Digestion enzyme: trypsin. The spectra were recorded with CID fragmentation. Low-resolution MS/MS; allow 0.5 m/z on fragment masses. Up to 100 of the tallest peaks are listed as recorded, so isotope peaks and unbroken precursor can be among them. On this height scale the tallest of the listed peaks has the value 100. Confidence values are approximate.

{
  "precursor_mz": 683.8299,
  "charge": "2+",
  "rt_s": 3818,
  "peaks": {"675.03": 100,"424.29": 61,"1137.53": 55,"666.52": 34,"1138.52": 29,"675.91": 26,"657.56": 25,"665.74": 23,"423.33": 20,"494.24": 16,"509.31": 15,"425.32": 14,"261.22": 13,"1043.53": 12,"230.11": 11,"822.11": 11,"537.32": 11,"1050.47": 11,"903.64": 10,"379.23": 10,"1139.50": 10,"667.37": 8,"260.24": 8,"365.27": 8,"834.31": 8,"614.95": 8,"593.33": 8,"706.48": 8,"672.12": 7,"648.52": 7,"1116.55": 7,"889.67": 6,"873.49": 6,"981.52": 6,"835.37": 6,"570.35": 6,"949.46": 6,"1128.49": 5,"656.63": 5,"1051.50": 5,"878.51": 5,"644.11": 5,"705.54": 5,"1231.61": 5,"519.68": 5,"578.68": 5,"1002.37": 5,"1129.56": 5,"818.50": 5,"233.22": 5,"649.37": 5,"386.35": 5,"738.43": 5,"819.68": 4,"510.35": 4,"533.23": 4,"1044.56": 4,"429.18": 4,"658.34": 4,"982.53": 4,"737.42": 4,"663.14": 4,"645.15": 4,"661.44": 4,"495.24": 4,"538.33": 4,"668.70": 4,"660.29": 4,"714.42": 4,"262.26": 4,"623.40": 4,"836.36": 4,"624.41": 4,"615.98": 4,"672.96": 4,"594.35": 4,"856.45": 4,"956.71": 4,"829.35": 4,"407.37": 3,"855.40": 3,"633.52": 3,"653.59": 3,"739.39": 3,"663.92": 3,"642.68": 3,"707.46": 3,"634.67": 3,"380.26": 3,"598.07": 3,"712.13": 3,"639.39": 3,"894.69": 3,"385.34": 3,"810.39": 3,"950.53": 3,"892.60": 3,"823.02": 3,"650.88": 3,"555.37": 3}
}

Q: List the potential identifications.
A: TQSTDQLVESMK 0.99

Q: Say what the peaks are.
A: b2 = 230.11, y3 = 365.27, y4 = 494.24, y4 13C = 495.24, b5 = 533.23, y5 = 593.33, y5 13C = 594.35, prec-H2O++ = 675.03, b8-H2O = 855.40, b8-NH3 = 856.45, b8 = 873.49, y8 = 949.46, y8 13C = 950.53, b9 = 1002.37, y9 = 1050.47, y9 13C = 1051.50, y10 = 1137.53, y10 13C = 1138.52

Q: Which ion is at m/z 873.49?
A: m/z 873.49 = b8; the first 8 residues (TQSTDQLV), charge 1+.

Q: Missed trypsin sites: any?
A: No, none.

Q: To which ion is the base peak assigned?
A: Peak at m/z 675.03, assigned prec-H2O++: the whole peptide after loss of water.

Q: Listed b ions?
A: b2, b5, b8 and b9.